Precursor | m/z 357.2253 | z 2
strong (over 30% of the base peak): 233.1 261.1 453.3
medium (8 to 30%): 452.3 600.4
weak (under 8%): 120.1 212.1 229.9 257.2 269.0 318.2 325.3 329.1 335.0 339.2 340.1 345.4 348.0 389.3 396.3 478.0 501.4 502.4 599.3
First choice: LFGAIGK(+8) (confident, 99%)
Modified residues: a heavy SILAC label on K7
Theoretical neutral mass: 712.4363 Da
Explained intensity: 83%
Protein match: Penicillin binding protein 2 (pbpB, A0A0H3KCS5)
Residues: 129-135
Measured neutral mass: 712.436 Da
Stretches of unproven order: G3-A4, I5-K7
Explained peaks: 325.3 y_3 +IGK(+8) | 453.3 y_5 +GA | 600.4 y_6 +F | 261.1 b_2 +LF | 233.1 a_2 | 120.1 imm. F

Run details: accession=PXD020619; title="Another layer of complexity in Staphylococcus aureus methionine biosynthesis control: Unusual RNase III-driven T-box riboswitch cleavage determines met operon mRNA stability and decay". Source organism: Staphylococcus aureus subsp. aureus str. Newman. Enzyme: trypsin. Fragmentation type: CID. Fragment tolerance: 0.5 m/z.